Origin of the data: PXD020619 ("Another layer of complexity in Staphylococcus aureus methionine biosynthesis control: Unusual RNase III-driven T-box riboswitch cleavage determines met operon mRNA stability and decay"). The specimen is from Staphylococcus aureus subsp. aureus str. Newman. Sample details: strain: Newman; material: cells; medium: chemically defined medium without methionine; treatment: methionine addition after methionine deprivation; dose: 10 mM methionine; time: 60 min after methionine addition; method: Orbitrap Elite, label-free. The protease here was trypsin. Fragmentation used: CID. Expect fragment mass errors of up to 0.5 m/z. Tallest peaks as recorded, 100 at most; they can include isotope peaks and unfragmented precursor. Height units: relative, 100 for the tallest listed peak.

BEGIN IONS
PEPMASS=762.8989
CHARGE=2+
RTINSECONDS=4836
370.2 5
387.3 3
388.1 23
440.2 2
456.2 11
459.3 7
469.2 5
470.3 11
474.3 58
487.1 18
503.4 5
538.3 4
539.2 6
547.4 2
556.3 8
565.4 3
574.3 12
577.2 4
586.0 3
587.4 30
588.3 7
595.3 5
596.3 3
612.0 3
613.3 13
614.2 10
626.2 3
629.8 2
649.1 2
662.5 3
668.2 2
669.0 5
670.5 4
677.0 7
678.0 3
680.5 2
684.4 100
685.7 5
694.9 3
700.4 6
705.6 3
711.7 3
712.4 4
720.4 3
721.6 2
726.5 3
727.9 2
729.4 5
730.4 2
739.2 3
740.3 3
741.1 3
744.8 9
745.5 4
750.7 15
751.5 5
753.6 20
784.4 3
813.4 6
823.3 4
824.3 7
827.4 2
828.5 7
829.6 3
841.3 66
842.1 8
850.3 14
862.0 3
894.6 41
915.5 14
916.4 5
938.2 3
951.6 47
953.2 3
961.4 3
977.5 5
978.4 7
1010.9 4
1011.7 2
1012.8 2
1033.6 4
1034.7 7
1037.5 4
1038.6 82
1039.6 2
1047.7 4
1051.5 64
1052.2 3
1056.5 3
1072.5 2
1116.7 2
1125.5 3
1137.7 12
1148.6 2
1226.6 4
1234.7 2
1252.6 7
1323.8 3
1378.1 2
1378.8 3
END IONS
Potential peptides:
* (cam)-SGADVSGPIPLPTEK: medium, 70%
* something unlisted: very low, 30%
Measured neutral mass: 1523.783 Da
Ion assignments:
| m/z | ion |
|---|---|
| 684.4 | y6 |
| 1038.6 | y10 |
| 841.3 | b9 |
| 1051.5 | b11 |
| 474.3 | y4 |
| 951.6 | y9 |
| 894.6 | y8 |
| 587.4 | y5 |
| 388.1 | b4 |
| 487.1 | b5 |
| 613.3 | b7-H2O |
| 1137.7 | y11 |
| 574.3 | b6 |
| 456.2 | y4-H2O |
| 556.3 | b6-H2O |
| 1252.6 | y12 |
| 459.3 | a5 |
| 588.3 | y5+i |
| 813.4 | a9 |
| 469.2 | b5-H2O |
| 370.2 | b4-H2O |
| 823.3 | b9-H2O |
| 1033.6 | b11-H2O |
| 1323.8 | y13 |
| 1378.8 | b14 |
| 1148.6 | b12 |
| 1234.7 | y12-H2O |
| 1039.6 | y10+i |